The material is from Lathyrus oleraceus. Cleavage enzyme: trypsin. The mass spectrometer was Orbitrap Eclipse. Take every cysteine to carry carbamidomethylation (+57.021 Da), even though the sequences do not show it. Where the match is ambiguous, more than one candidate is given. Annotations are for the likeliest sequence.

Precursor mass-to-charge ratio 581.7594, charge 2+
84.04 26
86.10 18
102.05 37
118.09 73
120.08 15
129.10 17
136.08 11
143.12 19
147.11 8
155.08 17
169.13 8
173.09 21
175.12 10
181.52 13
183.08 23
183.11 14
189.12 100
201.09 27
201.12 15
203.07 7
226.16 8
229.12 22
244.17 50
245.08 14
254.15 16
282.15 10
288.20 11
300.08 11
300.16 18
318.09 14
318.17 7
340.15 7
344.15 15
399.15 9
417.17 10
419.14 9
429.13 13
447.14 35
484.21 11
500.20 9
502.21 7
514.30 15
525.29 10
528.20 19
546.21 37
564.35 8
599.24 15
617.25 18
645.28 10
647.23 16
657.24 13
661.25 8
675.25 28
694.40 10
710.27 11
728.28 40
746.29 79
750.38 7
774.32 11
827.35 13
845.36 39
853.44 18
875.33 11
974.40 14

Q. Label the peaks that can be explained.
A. {"84.04": "Imm-E-H2O", "102.05": "a1", "118.09": "y1", "173.09": "a2", "183.08": "b2-H2O", "189.12": "y2", "201.09": "b2", "201.12": "internal EV-CO", "203.07": "internal N(+0.98)S", "229.12": "internal EV", "245.08": "internal DE", "282.15": "b3-H2O", "300.08": "internal N(+0.98)SD-H2O", "300.16": "b3", "318.09": "internal N(+0.98)SD", "318.17": "y3", "344.15": "internal DEV", "417.17": "internal VN(+0.98)SD", "447.14": "internal N(+0.98)SDE", "484.21": "b5-H2O", "502.21": "b5", "599.24": "b6-H2O", "617.25": "b6", "728.28": "b7-H2O", "746.29": "b7", "827.35": "b8-H2O", "845.36": "b8", "974.40": "b9"}

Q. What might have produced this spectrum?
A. EAVN(+0.98)SDEVEAV (fairly high)

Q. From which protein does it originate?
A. Uncharacterized protein (KIW84_056918, A0A9D4X1U3, Pisum sativum), residues 153 to 163.

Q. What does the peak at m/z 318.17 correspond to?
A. You are looking at y3 at m/z 318.17, which corresponds to the last 3 residues (EAV), charge 1+.

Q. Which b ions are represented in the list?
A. b2, b3, b5, b6, b7, b8 and b9.

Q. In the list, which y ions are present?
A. y1, y2 and y3.